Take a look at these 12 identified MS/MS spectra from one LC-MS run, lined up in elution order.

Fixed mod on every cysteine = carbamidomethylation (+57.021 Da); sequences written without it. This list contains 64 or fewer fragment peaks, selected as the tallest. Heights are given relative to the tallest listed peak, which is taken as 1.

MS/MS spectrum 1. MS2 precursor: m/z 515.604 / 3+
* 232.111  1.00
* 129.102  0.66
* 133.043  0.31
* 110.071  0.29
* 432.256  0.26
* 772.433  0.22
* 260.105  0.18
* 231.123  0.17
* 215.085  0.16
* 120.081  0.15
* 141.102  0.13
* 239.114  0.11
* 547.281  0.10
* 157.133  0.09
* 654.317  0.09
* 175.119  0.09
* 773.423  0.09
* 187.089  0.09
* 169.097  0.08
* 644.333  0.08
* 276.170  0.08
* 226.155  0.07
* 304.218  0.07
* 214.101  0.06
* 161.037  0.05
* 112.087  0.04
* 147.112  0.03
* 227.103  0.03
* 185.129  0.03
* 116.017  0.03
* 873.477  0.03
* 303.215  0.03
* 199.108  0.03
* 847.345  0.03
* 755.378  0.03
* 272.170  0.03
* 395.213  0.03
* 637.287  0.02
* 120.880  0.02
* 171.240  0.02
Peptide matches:
1. CVFKHTPKDERK - 99%
Elemental formula: C67H109N21O19S
Matched intensity: 72%
Backbone bonds with an ion: 7 of 11
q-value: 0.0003
Peak labels: 232.111 a2, 129.102 y1-H2O, 133.043 a1, 110.071 Imm-H, 432.256 y3, 772.433 y6, 260.105 b2, 120.081 Imm-F, 239.114 int. HT, 547.281 y4, 654.317 b5-H2O, 276.170 int. FK, 226.155 int. PK, 112.087 Imm-R-NH3, 147.112 y1, 873.477 y7, 303.215 y2, 199.108 int. TP

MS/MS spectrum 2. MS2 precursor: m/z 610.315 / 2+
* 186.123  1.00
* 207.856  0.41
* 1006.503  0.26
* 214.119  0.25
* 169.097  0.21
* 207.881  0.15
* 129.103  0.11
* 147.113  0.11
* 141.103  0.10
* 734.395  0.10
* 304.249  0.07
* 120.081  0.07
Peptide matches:
1. NVGSQFGHFVK - 90%
Elemental formula: C56H82N16O15
Matched intensity: 67%
Backbone bonds with an ion: 3 of 10
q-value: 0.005
Peak labels: 186.123 a2, 1006.503 y9, 214.119 b2, 129.103 y1-H2O, 147.113 y1, 734.395 y6, 120.081 Imm-F

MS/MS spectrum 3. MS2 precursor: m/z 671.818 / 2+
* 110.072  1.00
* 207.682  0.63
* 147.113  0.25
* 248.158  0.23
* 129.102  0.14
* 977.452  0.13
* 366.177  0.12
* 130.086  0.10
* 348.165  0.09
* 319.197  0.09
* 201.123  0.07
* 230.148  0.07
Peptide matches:
1. EVHWDDEIATK - 90%
Elemental formula: C59H87N15O21
Matched intensity: 78%
Backbone bonds with an ion: 4 of 10
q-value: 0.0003
Peak labels: 110.072 Imm-H, 147.113 y1, 248.158 y2, 129.102 y1-H2O, 977.452 y8, 366.177 b3, 130.086 y1-NH3, 348.165 b3-H2O, 319.197 y3, 201.123 a2, 230.148 y2-H2O

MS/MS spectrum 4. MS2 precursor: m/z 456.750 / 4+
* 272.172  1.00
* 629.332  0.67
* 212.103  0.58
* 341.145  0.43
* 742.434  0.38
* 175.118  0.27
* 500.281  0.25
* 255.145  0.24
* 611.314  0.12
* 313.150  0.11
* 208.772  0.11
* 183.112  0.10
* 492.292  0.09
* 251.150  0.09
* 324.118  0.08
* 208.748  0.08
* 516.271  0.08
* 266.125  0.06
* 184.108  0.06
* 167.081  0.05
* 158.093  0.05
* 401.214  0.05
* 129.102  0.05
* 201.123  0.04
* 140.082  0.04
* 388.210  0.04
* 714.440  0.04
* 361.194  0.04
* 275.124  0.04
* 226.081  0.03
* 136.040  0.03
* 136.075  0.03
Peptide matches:
1. LHHQLIPNEIEVEPR - 99%
Elemental formula: C81H130N24O24
Matched intensity: 85%
Backbone bonds with an ion: 9 of 14
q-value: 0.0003
Peak labels: 272.172 y2, 629.332 y5, 212.103 int. PN, 341.145 int. PNE, 742.434 b6, 175.118 y1, 500.281 y4, 255.145 y2-NH3, 611.314 y5-H2O, 492.292 int. HQLI, 251.150 b2, 516.271 b4, 266.125 int. HQ, 184.108 int. PN-CO, 158.093 y1-NH3, 401.214 y3, 388.210 b3, 714.440 a6, 275.124 int. HH

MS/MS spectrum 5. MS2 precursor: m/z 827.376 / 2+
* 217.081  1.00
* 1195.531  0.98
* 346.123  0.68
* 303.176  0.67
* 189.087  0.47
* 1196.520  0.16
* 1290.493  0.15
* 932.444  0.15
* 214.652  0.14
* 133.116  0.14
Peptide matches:
1. SEELPSEMGIYDQR - 90%
Elemental formula: C69H108N18O27S
Matched intensity: 84%
Backbone bonds with an ion: 4 of 13
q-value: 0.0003
Peak labels: 217.081 b2, 1195.531 y10, 346.123 b3, 303.176 y2, 189.087 a2

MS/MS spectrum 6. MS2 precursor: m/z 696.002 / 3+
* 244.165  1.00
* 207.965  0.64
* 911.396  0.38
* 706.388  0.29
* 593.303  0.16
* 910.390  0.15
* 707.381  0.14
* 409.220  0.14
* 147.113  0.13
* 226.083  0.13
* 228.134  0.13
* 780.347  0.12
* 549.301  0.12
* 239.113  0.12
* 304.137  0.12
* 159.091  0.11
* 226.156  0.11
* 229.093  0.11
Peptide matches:
1. SPHTGIILNNEMDDFSAPK - 90%
Elemental formula: C90H140N24O31S
Matched intensity: 63%
Backbone bonds with an ion: 6 of 18
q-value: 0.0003
Peak labels: 244.165 y2, 706.388 b7, 593.303 b6, 910.390 y8, 409.220 int. HTGI, 147.113 y1, 228.134 int. LN, 549.301 y5, 239.113 int. HT, 304.137 b3-H2O, 226.156 y2-H2O, 229.093 int. NN

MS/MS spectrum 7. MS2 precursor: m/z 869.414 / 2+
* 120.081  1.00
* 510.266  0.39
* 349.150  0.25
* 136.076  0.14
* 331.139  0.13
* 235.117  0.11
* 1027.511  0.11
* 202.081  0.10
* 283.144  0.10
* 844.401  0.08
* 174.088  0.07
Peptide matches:
1. NSFYAQALGEFPHEK - 90%
Elemental formula: C80H112N20O24
Matched intensity: 93%
Backbone bonds with an ion: 4 of 14
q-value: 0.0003
Peak labels: 120.081 Imm-F, 510.266 y4, 349.150 b3, 136.076 Imm-Y, 331.139 b3-H2O, 235.117 int. PH, 1027.511 y9, 202.081 b2, 174.088 a2

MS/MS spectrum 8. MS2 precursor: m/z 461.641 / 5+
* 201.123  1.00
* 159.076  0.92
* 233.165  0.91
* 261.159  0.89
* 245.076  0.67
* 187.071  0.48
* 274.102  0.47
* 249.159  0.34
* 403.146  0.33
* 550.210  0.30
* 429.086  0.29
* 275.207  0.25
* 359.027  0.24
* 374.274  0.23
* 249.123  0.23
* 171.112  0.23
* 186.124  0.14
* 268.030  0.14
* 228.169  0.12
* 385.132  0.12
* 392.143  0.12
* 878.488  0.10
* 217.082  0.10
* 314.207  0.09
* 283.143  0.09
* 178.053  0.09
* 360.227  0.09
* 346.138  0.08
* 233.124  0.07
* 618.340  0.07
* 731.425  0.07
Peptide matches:
1. SADEFYLGETGKKFLEDVKK - 90%
Elemental formula: C105H162N24O34
Matched intensity: 32%
Backbone bonds with an ion: 9 of 19
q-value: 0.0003
Peak labels: 159.076 b2, 274.102 b3, 403.146 b4, 550.210 b5, 275.207 y2, 374.274 y3, 385.132 b4-H2O, 392.143 int. DEF, 878.488 y7, 618.340 y5, 731.425 y6

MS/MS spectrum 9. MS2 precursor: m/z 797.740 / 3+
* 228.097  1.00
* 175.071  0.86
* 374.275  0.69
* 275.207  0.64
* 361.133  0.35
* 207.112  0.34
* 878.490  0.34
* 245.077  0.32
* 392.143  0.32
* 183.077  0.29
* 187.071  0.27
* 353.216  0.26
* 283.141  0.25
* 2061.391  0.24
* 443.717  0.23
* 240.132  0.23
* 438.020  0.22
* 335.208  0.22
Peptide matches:
1. SSADEFYLGETGKKFLEDVKK - 90%
Elemental formula: C108H167N25O36
Matched intensity: 68%
Backbone bonds with an ion: 5 of 20
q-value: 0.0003
Peak labels: 228.097 b3-H2O, 175.071 b2, 374.275 y3, 275.207 y2, 361.133 b4, 878.490 y7, 245.077 int. DE, 392.143 int. DEF, 187.071 int. AD

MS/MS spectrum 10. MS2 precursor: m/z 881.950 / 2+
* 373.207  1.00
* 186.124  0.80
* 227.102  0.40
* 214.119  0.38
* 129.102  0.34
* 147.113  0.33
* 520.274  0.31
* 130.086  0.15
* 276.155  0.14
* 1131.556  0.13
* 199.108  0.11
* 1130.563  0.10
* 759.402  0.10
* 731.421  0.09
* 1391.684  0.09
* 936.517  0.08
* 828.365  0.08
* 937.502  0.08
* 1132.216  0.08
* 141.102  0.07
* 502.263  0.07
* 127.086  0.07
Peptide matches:
1. NVGSQFGHFVGIFPEK - 90%
Elemental formula: C83H119N21O22
Matched intensity: 82%
Backbone bonds with an ion: 6 of 15
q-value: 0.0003
Peak labels: 373.207 y3, 186.124 a2, 227.102 int. PE, 214.119 b2, 129.102 y1-H2O, 147.113 y1, 520.274 y4, 130.086 y1-NH3, 276.155 y2, 199.108 int. PE-CO, 936.517 y8, 502.263 y4-H2O

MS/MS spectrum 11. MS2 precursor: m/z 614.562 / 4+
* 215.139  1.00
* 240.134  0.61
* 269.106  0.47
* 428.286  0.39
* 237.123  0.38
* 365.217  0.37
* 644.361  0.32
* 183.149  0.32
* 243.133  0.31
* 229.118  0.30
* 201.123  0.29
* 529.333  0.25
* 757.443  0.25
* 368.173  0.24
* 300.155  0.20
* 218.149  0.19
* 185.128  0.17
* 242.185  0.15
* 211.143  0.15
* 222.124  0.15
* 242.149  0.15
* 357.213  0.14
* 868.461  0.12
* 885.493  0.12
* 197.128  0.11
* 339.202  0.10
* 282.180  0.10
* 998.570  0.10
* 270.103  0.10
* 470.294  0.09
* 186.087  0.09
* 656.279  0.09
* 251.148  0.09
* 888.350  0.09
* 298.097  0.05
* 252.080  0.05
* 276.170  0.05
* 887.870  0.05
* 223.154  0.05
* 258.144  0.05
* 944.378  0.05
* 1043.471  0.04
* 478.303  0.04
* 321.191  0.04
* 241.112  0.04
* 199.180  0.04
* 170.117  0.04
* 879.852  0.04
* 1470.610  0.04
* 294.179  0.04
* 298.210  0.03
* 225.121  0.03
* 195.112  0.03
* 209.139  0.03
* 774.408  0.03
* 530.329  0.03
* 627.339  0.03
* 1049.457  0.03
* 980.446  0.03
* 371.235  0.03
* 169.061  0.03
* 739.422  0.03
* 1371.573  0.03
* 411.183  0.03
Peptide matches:
1. IEKVEILRDFYCNCHIKFA - 90%
Elemental formula: C111H171N29O30S2
Matched intensity: 28%
Backbone bonds with an ion: 7 of 18
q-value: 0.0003
Peak labels: 215.139 a2, 237.123 y2, 365.217 y3, 243.133 b2, 357.213 int. EKV, 339.202 int. EKV-H2O, 470.294 b4, 478.303 y4, 225.121 b2-H2O, 1049.457 y8, 980.446 b15-H2O^2+, 371.235 b3, 411.183 int. CHI

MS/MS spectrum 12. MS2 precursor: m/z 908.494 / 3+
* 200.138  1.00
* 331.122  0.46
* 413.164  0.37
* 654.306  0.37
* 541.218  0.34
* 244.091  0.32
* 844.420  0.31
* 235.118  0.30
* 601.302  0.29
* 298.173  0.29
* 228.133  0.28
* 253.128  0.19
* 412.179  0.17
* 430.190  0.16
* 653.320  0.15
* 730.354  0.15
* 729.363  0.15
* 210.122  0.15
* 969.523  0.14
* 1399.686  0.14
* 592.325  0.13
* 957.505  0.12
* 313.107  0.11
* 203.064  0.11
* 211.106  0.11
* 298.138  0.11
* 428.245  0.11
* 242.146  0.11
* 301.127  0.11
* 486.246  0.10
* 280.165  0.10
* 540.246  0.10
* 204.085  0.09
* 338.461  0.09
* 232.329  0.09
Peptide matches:
1. QVSDQLPSILKDIESIIKDGKYHP - 90%
Elemental formula: C122H199N31O39
Matched intensity: 84%
Backbone bonds with an ion: 6 of 23
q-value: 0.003
Peak labels: 200.138 a2, 331.122 int. SDQ, 413.164 b4-NH3, 654.306 b6-NH3, 541.218 b5-NH3, 244.091 int. DQ, 844.420 y7, 235.118 y2-H2O, 601.302 y5, 298.173 int. LPS, 228.133 b2, 253.128 y2, 412.179 b4-H2O, 430.190 b4, 653.320 b6-H2O, 210.122 b2-H2O, 969.523 y17-H2O^2+, 957.505 y8, 203.064 int. SD, 211.106 b2-NH3, 298.138 b3-NH3, 242.146 int. QL, 301.127 int. YH, 280.165 int. LPS-H2O, 540.246 b5-H2O

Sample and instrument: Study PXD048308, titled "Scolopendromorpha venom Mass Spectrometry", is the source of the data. Whole venoms from individual scolopendromorph centipedes were digested with trypsin and analysed by LC-MS/MS to characterise venom protein composition. Each individual venom sample was injected in technical triplicate, with spiked E. coli protein standards for label-free quantification. About 5 ug whole venom digested with an all-in-one trypsin kit, spiked with digested E. coli standard proteins; nanoLC C18 60 min gradient, Q Exactive HF data-dependent top-20 HCD, positive mode. Sample details: organism: Hemiscolopendra marginata; material: whole venom; extract: tryptic digest with spiked E. coli protein standards. Protease for the digest: trypsin. Analysis was carried out on Q Exactive HF.